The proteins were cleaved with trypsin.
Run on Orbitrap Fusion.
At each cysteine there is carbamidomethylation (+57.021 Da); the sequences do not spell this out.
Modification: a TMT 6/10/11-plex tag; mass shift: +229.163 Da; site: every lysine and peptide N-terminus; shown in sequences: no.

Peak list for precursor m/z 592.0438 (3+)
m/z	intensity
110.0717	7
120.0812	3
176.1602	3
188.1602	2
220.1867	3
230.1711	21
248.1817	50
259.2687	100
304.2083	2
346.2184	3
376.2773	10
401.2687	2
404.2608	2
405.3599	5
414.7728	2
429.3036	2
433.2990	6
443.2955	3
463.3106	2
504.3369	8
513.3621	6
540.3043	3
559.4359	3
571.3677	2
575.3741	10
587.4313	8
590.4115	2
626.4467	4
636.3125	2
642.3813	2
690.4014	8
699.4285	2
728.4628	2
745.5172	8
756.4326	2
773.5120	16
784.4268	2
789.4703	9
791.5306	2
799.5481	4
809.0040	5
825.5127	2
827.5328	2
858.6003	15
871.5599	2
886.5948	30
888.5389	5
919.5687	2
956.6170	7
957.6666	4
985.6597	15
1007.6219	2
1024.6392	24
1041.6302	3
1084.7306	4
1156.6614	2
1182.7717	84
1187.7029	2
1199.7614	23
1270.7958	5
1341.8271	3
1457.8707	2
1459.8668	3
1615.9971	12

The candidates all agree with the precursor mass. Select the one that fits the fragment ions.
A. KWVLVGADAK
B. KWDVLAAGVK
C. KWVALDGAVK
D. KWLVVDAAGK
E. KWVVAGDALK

The answer is D, KWLVVDAAGK. Number of matched b and y ions: 9 for A, 6 for B, 4 for C, 16 for D and 4 for E.

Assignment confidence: secure
Labelled peaks: {"230.1711": "intact tag", "376.2773": "y1+", "433.2990": "y2+", "504.3369": "y3+", "559.4359": "a1+", "575.3741": "y4+", "587.4313": "b1+", "690.4014": "y5+", "745.5172": "a2+", "773.5120": "b2+", "789.4703": "y6+", "858.6003": "a3+", "886.5948": "b3+", "888.5389": "y7+", "957.6666": "a4+", "985.6597": "b4+", "1084.7306": "b5+", "1187.7029": "y9+", "1199.7614": "b6+", "1270.7958": "b7+", "1341.8271": "b8+"}